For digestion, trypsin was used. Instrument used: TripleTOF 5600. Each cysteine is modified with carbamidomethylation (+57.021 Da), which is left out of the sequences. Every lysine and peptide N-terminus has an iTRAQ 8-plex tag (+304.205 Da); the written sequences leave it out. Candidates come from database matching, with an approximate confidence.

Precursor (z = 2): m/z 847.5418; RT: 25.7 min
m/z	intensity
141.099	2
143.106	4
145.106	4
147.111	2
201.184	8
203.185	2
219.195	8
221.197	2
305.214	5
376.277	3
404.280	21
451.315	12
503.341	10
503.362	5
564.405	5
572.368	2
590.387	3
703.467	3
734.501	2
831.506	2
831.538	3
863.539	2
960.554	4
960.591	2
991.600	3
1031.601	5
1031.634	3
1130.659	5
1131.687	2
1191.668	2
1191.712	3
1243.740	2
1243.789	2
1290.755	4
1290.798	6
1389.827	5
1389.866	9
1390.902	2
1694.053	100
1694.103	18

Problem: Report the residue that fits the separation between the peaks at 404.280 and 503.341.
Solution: Observed difference: 99.061. Matching residue: valine (V). Residue mass: 99.068.

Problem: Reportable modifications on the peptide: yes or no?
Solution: No reportable modification.

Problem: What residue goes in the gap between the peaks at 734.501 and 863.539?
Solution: The peaks are 129.038 apart, matching glutamate (E) with residue mass 129.043.

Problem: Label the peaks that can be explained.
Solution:
1694.053,p
404.280,b1
451.315,y1
503.341,b2
1290.798,y9
564.405,y2
1031.601,b7
1130.659,b8
960.554,b6
590.387,b3
703.467,b4
991.600,y6
376.277,a1
1191.712,y8
831.538,b5
1243.740,b9
572.368,b3-H2O
863.539,y5
734.501,y4

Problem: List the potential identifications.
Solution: VVSLQEAVIK (99%)

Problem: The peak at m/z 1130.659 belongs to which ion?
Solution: m/z 1130.659 is assigned as b8, that is, the first 8 residues (VVSLQEAV), charge 1+.

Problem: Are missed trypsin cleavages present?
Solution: No.

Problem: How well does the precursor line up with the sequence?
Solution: The deviation from the calculated m/z of 847.5372 is +5.4 ppm.